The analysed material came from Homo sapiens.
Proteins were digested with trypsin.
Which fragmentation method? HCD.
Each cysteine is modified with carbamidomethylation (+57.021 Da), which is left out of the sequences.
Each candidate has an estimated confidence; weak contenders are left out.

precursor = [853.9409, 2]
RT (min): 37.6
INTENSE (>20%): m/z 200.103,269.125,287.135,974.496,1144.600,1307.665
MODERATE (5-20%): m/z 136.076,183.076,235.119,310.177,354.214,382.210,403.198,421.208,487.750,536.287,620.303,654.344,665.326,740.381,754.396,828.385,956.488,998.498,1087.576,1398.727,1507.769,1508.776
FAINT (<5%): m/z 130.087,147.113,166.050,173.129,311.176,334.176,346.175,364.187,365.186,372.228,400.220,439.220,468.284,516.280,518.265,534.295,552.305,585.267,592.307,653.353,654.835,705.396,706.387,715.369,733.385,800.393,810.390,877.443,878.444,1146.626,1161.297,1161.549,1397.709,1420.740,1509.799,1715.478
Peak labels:
y1 +K: 147.11
y2 +Y: 310.18
y3 +E: 439.22
y4 +L: 552.31
y5 +T: 653.35
y6 +S: 740.38
y7 +H: 877.44
y8 +P: 974.50
y8(2+): 487.75
y9 +I: 1087.58
y10 +G: 1144.60
y11 +Y: 1307.67
y12 +I: 1420.74
y13 +S: 1507.77
y13(2+): 754.40
b2 +AQ: 200.10
b3 +S: 287.14
b4 +I: 400.22
b6 +YG: 620.30
b7 +I: 733.39
b13: 1397.71
y1-NH3: 130.09
y3-H2O: 421.21
y4-H2O: 534.30
y8-H2O: 956.49
b2-NH3: 183.08
b3-H2O: 269.13
b4-H2O: 382.21
a4: 372.23
a6: 592.31
a7: 705.40
int(PH): 235.12
int(IYG): 334.18
int(SIY-H2O): 346.18
int(SIY): 364.19
int(PHSTL): 536.29
int(PHSTLE): 665.33
imm Y: 136.08
y7 13C: 878.44
y13 13C: 1508.78
Sequences that fit: {"AQSIYGIPHSTLEYK": "99%"}
Modifications: none; Chemical formula: C78H119N19O24; Calculated monoisotopic mass: 1705.8675 Da; Source protein: Ligand-dependent corepressor (LCOR, Q96JN0); Location: 371-385; Observed mass: 1705.867 Da